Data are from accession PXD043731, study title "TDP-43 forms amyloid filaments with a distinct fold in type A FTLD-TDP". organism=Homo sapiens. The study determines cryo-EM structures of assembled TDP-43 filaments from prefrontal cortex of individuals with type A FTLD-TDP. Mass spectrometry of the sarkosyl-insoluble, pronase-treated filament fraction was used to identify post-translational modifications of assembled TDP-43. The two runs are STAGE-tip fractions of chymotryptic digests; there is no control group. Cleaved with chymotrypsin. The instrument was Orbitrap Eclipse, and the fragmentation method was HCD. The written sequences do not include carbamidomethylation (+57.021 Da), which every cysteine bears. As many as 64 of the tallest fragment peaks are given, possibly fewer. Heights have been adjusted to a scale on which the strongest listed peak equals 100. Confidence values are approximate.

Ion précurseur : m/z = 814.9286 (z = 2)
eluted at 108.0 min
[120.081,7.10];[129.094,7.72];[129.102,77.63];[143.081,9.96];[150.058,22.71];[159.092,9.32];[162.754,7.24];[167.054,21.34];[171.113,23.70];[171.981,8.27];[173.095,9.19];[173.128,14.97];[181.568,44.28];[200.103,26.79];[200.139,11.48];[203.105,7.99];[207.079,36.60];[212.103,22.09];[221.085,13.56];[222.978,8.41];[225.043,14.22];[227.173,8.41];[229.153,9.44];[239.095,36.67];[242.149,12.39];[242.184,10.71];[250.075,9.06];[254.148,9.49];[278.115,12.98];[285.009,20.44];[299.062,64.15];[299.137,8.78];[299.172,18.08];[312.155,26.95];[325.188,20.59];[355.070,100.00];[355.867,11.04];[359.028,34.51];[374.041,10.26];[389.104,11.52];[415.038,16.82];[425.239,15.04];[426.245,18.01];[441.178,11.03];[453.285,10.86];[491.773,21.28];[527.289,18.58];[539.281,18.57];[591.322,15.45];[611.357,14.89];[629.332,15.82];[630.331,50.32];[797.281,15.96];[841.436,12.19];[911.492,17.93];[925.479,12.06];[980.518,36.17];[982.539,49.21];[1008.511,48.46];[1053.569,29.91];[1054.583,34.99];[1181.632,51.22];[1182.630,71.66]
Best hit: KLPNLVDMAAQVAAGM
Confidence: high, 99%
Modifications: none
Chemical formula: C70H121N19O21S2
Mass error: +0.0 ppm
Bond coverage: 9 of 15
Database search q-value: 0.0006
Organism: Homo sapiens
Marked peaks:
[120.081,7.10] = ?;[129.094,7.72] = ?;[129.102,77.63] = ?;[143.081,9.96] = ?;[150.058,22.71] = y1;[159.092,9.32] = ?;[162.754,7.24] = ?;[167.054,21.34] = ?;[171.113,23.70] = ?;[171.981,8.27] = ?;[173.095,9.19] = ?;[173.128,14.97] = ?;[181.568,44.28] = ?;[200.103,26.79] = int AAG;[200.139,11.48] = ?;[203.105,7.99] = ?;[207.079,36.60] = y2;[212.103,22.09] = ?;[221.085,13.56] = ?;[222.978,8.41] = ?;[225.043,14.22] = ?;[227.173,8.41] = ?;[229.153,9.44] = ?;[239.095,36.67] = ?;[242.149,12.39] = int VAA;[242.184,10.71] = b2;[250.075,9.06] = ?;[254.148,9.49] = ?;[278.115,12.98] = y3;[285.009,20.44] = ?;[299.062,64.15] = ?;[299.137,8.78] = ?;[299.172,18.08] = int AQV;[312.155,26.95] = ?;[325.188,20.59] = int LPN;[355.070,100.00] = ?;[355.867,11.04] = ?;[359.028,34.51] = ?;[374.041,10.26] = ?;[389.104,11.52] = ?;[415.038,16.82] = ?;[425.239,15.04] = ?;[426.245,18.01] = ?;[441.178,11.03] = ?;[453.285,10.86] = b4;[491.773,21.28] = b9^2+;[527.289,18.58] = b10^2+;[539.281,18.57] = int PNLVD;[591.322,15.45] = b11^2+;[611.357,14.89] = ?;[629.332,15.82] = ?;[630.331,50.32] = ?;[797.281,15.96] = ?;[841.436,12.19] = ?;[911.492,17.93] = b8;[925.479,12.06] = ?;[980.518,36.17] = ?;[982.539,49.21] = b9;[1008.511,48.46] = ?;[1053.569,29.91] = b10;[1054.583,34.99] = ?;[1181.632,51.22] = b11;[1182.630,71.66] = b11 13C